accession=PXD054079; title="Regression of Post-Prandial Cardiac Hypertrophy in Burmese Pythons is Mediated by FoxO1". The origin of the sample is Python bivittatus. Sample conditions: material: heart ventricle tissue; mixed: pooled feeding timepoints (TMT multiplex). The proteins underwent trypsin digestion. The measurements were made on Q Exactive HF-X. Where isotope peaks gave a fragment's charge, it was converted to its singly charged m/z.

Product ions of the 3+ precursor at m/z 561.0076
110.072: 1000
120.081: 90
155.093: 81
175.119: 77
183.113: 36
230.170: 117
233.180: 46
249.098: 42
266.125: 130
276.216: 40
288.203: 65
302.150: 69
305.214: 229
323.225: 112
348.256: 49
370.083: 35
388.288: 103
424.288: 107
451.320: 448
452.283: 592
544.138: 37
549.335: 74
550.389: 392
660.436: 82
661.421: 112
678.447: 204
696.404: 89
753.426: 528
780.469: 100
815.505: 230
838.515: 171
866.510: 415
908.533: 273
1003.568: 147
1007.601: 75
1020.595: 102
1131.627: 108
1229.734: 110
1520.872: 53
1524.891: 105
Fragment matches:
mz,ion
451.320,y1
550.389,y2
678.447,y3
815.505,y4
1229.734,y8
452.283,b1
549.335,b2
696.404,b3
753.426,b4
866.510,b5
1003.568,b6
1131.627,b7
660.436,y3-H2O
661.421,y3-NH3
424.288,a1
838.515,a5
266.125,int(HQ)
302.150,int(PFG)
110.072,immonium H
120.081,immonium F
305.214,cleaved tag
Leading candidate: [+304.2071]-FPFGIHQVK[+304.2071]
Posterior probability: 0.99
Mods: a TMTpro tag on the N-terminus and a TMTpro tag on K9
Elemental formula: C69[13C]14H127N15[15N]4O17
Precursor mass error: +0.1 ppm
Share of listed intensity explained: 77%
Bond coverage: 8 of 8
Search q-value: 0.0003
From protein: AT-rich interactive domain-containing protein 1B (ARID1B, A0A9F5IIP3)
Position in protein: 1144-1152
Neutral mass: 1680.001 Da
Order not fixed by the main ion series: none